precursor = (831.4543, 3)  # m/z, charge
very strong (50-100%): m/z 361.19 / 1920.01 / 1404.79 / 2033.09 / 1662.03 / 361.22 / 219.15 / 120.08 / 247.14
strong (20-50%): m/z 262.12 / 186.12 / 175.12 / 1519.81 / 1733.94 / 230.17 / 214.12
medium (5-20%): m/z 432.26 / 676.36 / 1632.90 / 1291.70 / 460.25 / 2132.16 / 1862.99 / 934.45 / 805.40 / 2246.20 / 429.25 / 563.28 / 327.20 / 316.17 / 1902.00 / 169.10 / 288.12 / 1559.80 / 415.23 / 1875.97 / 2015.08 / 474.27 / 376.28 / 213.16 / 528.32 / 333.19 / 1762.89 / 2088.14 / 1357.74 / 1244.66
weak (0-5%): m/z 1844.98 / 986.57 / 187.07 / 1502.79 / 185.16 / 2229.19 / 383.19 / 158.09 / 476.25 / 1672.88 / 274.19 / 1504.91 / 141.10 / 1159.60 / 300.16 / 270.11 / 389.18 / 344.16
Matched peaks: 175.12 -> y1 +R; 274.19 -> y2 +V; 361.22 -> y3 +S; 476.25 -> y4 +D; 563.28 -> y5 +S; 676.36 -> y6 +I; 805.40 -> y7 +E; 934.45 -> y8 +E; 1291.70 -> y9 +K(tmt); 1404.79 -> y10 +L; 1519.81 -> y11 +D; 1632.90 -> y12 +I; 1733.94 -> y13 +T; 1862.99 -> y14 +E; 1920.01 -> y15 +G; 2033.09 -> y16 +L; 2246.20 -> y18 +NV; 247.14 -> b2 +VF; 361.19 -> b3 +N; 460.25 -> b4 +V; 158.09 -> y1-NH3; 1502.79 -> y11-NH3; 1844.98 -> y14-H2O; 1902.00 -> y15-H2O; 2015.08 -> y16-H2O; 2229.19 -> y18-NH3; 344.16 -> b3-NH3; 219.15 -> a2; 333.19 -> a3; 432.26 -> a4; 185.16 -> int. VL-CO; 186.12 -> int. NV-CO; 187.07 -> int. GE; 213.16 -> int. VL; 214.12 -> int. NV; 262.12 -> int. FN; 270.11 -> int. GET-H2O; 288.12 -> int. GET; 300.16 -> int. LGE; 327.20 -> int. NVL; 474.27 -> int. FNVL; 120.08 -> F immonium; 230.17 -> whole tag
Candidate sequences:
- VFNVLGETIDLK(tmt)EEISDSVR (very high, 99%)
Calculated monoisotopic mass: 2491.3373 Da; Backbone bonds with an ion: 18 of 19; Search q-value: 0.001; Protein match: ATP synthase subunit beta (atpD, P63679); Residues: 92-111; Taxon: Staphylococcus aureus; Residues whose order the peaks leave open: V1-F2

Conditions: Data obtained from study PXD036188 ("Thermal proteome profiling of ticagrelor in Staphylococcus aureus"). Derived from Staphylococcus aureus. Cells or lysate treated with ticagrelor doses, heated across a temperature range; soluble protein collected, processed by modified SP3, trypsin-digested, TMT-labelled, analysed by shotgun LC-MS/MS on a Q Exactive Orbitrap. The sample: tmt mix: ticagrelor doses and temperatures (2D thermal proteome profiling). Digestion enzyme: trypsin. Instrument used: Q Exactive.